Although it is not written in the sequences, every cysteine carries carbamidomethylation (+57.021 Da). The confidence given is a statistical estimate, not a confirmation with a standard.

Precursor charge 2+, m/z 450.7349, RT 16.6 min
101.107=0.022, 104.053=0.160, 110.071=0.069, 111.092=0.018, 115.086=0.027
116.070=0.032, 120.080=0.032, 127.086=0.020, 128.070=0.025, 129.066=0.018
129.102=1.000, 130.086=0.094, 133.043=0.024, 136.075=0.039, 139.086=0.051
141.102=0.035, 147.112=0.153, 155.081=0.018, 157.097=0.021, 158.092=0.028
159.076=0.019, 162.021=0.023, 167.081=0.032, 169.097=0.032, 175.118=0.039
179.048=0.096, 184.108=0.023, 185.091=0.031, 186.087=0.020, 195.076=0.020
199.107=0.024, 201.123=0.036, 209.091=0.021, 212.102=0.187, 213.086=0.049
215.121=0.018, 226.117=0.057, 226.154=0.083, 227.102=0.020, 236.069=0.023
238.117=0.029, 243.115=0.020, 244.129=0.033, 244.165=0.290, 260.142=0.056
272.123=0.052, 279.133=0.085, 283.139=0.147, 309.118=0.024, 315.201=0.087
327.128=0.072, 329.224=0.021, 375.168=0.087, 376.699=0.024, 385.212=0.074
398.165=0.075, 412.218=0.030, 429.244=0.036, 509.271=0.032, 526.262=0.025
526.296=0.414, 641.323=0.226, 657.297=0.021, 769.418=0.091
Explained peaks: 147.112 = y(1), 244.165 = y(2), 315.201 = y(3), 429.244 = y(4), 526.296 = y(5), 641.323 = y(6), 769.418 = y(7), 385.212 = y(7)^2, 260.142 = b(2), 375.168 = b(3), 657.297 = b(6), 129.102 = y(1)-18, 130.086 = y(1)-17, 226.154 = y(2)-18, 412.218 = y(4)-17, 509.271 = y(5)-17, 376.699 = y(7)-17^2, 243.115 = b(2)-17, 283.139 = internal PNA, 327.128 = internal DPN, 398.165 = internal DPNA, 101.107 = immonium K, 104.053 = immonium M
Top hit: MKDPNAPK
Reliability: 0.99
Modified residues: none; Elemental formula: C38H65N11O12S; Precursor mass error: +2.0 ppm; Backbone bonds with an ion: 7 of 7; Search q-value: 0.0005; Species: Brugia malayi; Measured neutral mass: 899.455 Da; Residues whose order the peaks leave open: none

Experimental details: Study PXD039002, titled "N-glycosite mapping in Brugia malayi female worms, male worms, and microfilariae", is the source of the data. The sample originates from Brugia malayi. Sample conditions: material: microfilariae; time: microfilariae; treatment: PNGase F deglycosylation in 18O water; extract: total tryptic peptides (no enrichment). Peptides were generated by digestion with trypsin. The fragmentation method was HCD, and the measurements were made on Q Exactive.